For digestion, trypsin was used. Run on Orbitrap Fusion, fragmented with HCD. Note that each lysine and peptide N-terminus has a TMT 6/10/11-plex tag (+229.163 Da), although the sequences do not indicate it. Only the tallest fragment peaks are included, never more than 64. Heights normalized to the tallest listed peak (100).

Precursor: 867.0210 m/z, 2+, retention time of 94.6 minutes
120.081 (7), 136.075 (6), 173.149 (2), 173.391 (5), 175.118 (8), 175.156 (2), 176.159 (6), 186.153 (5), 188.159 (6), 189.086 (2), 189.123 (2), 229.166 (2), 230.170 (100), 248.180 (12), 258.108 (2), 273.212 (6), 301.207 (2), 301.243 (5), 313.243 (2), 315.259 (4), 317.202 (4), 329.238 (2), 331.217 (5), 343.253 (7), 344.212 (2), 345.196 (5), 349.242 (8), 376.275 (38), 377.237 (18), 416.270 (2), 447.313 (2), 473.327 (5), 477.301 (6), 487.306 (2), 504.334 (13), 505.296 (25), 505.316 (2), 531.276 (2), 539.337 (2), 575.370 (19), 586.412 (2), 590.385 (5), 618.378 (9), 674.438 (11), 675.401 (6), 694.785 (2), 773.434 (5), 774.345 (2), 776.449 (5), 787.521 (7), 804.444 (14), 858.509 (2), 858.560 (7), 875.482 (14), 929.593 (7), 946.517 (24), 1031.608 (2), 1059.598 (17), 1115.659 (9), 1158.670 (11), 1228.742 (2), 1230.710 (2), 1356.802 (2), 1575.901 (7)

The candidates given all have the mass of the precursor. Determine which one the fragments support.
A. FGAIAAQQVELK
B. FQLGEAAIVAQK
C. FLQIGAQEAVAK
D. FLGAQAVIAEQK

Candidate B. Matched b and y ions by option: 8 for A, 19 for B, 6 for C and 6 for D.

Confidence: 99%
Fragment annotation:
- 376.28: y1
- 504.33: y2
- 575.37: y3
- 674.44: y4
- 787.52: y5
- 858.56: y6
- 929.59: y7
- 1115.66: y9
- 1228.74: y10
- 1356.80: y11
- 377.24: b1
- 505.30: b2
- 618.38: b3
- 675.40: b4
- 804.44: b5
- 875.48: b6
- 946.52: b7
- 1059.60: b8
- 1158.67: b9
- 487.31: y2-NH3
- 349.24: a1
- 477.30: a2
- 590.39: a3
- 776.45: a5
- 1031.61: a8
- 858.51: prec-NH3^2
- 258.11: int GEA
- 120.08: imm. F
- 230.17: whole tag